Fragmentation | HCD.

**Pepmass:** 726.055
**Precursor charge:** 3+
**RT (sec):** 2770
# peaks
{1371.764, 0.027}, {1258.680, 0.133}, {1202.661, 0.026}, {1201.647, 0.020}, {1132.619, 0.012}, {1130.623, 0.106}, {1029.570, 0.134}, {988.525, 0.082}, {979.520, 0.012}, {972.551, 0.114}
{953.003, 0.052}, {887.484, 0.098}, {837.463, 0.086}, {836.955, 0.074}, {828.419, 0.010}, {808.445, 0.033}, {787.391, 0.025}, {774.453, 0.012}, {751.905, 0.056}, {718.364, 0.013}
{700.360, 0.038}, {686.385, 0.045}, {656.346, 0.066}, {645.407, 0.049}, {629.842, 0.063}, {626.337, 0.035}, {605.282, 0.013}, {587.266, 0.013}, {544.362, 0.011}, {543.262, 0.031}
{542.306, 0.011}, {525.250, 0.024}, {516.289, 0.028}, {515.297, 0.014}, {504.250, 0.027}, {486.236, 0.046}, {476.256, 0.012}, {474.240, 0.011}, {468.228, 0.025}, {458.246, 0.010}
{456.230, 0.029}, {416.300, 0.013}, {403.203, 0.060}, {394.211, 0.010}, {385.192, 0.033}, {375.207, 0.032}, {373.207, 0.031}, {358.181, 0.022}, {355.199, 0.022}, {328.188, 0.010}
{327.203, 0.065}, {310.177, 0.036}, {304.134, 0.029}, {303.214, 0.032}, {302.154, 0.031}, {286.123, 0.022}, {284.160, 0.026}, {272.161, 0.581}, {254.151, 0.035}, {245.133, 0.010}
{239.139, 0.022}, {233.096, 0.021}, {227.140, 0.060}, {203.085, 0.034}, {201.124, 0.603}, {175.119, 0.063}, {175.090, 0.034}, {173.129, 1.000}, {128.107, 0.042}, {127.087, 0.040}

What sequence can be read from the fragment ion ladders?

The precursor has m/z 726.055 and charge 3+, which gives a neutral mass of 2175.143 Da.

y ions read from the C-terminal end; the starting point is water plus a proton (19.018):
y1 175.119: +156.101 = R
y2 303.214: +128.095 = K
y3 416.300: +113.086 = L/I
y4 544.362: +128.062 = Q
y5 645.407: +101.045 = T
y6 774.453: +129.046 = E
y8 972.551: +198.098 = a mass that would fit P + T
y9 1029.570: +57.019 = G
y10 1130.623: +101.053 = T
y11 1201.647: +71.024 = A
y12 1258.680: +57.033 = G
y13 1371.764: +113.084 = L/I
The gap from the last y ion to the whole peptide (MH+) is 804.39, which corresponds to an unassigned stretch

b ions, from the N-terminus, starting at a proton (1.007):
b2 201.124: +200.117 = a mass that would fit L/I + S, or T + V
b3 272.161: +71.037 = A
b4 403.203: +131.042 = M
b5 504.250: +101.047 = T

Joining the ladders at b 504.250 and y 1371.764: 301.14 = an unassigned stretch

Sequence with mass gaps: [200.117 Da]AMT[301.14 Da]LGATG[198.098 Da]ETQLKR. Each L may be isoleucine.

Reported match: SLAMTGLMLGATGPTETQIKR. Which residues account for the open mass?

The gap of 200.117 is SL, calculated 200.116.
The gap of 301.14 is GLM, calculated 301.146.
The gap of 198.098 is PT, calculated 198.100.
The whole peptide comes to 2175.139 Da, against 2175.143 measured.

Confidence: 99%
Marked peaks: y1 175.119 | y2 303.214 | y3 416.300 | y4 544.362 | y5 645.407 | y6 774.453 | y8 972.551 | y9 1029.570 | y10 1130.623 | y11 1201.647 | y12 1258.680 | y12^2+ 629.842 | y13 1371.764 | y13^2+ 686.385 | y14^2+ 751.905 | y15^2+ 808.445 | y16^2+ 836.955 | y17^2+ 887.484 | y18^2+ 953.003 | y19^2+ 988.525 | b2 201.124 | b3 272.161 | b4 403.203 | b5 504.250 | y19-H2O^2+ 979.520 | b3-H2O 254.151 | b4-H2O 385.192 | b5-H2O 486.236 | b6-H2O 543.262 | b7-H2O 656.346 | b8-H2O 787.391 | a2 173.129 | a4 375.207 | a5 476.256 | internal-AM-CO 175.090 | internal-AM 203.085 | internal-MT 233.096 | internal-LM 245.133 | internal-AMT-H2O 286.123 | internal-GLM 302.154 | internal-AMT 304.134 | y16^2+ 13C 837.463 | y11 13C 1202.661